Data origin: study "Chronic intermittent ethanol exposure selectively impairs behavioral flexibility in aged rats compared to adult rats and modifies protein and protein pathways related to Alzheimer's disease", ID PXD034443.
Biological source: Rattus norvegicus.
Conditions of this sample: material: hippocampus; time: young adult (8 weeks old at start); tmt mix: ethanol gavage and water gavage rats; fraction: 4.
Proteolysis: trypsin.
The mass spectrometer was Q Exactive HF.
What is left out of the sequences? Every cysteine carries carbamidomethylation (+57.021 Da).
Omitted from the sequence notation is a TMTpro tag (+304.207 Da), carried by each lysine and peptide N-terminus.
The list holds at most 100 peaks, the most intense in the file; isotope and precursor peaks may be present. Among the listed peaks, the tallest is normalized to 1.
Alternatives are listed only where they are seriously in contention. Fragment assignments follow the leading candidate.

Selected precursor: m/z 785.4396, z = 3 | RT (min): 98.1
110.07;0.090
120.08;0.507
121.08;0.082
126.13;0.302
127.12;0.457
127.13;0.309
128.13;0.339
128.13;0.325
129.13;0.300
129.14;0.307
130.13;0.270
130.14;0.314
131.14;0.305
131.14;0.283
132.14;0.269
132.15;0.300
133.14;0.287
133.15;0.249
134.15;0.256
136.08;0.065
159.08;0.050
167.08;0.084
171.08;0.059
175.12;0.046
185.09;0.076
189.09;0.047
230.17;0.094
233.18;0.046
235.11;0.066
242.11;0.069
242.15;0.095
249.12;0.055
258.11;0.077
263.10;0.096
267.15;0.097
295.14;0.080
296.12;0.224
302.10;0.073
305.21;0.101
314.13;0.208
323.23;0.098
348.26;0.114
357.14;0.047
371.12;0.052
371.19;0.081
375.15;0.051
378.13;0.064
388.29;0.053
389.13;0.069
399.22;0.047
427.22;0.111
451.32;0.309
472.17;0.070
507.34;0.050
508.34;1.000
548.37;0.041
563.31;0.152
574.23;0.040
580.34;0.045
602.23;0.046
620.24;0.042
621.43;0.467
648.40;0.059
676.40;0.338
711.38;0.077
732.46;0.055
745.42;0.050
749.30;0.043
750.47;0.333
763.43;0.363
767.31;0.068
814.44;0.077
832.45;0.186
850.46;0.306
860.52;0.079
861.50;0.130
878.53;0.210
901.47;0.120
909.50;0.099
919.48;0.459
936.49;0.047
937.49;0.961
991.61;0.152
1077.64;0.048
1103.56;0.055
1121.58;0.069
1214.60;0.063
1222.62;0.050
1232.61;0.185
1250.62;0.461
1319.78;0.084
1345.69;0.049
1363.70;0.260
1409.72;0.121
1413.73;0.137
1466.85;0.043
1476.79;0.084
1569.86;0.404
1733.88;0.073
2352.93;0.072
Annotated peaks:
126.13: reporter
127.12: reporter
127.13: reporter
128.13: reporter
128.13: reporter
129.13: reporter
129.14: reporter
130.13: reporter
130.14: reporter
131.14: reporter
131.14: reporter
132.14: reporter
132.15: reporter
133.14: reporter
133.15: reporter
134.15: reporter
167.08: int(SP-H2O)
185.09: int(SP)
242.15: int(LQ)
258.11: int(QE)
296.12: int(PSE-H2O)
305.21: cleaved tag
314.13: int(PSE)
371.19: int(LQE)
427.22: int(PSEI)
451.32: y1
508.34: y2
563.31: b4
621.43: y3
648.40: a5
676.40: b5
732.46: y4-H2O
745.42: b6-H2O
750.47: y4
763.43: b6
832.45: b7-H2O
850.46: b7
860.52: y5-H2O
861.50: y5-NH3
878.53: y5
909.50: a8
919.48: b8-H2O
937.49: b8
991.61: y6
1103.56: b10-H2O
1121.58: b10
1222.62: a11
1232.61: b11-H2O
1250.62: b11
1345.69: b12-H2O
1363.70: b12
1476.79: b13
1733.88: b15
Candidates:
- GSGGLSSSPSEILQELGK: 99%
Molecular formula: C89[13C]14H174N22[15N]4O35
Calculated monoisotopic mass: 2353.2986 Da
Error: -0.7 ppm
Share of listed intensity explained: 77%
Protein match: Glutaminase kidney isoform, mitochondrial (Gls, P13264)
Position in protein: 68-85
Precursor neutral mass: 2353.297 Da
Residues the ladder does not order: G1-G4, P9-S10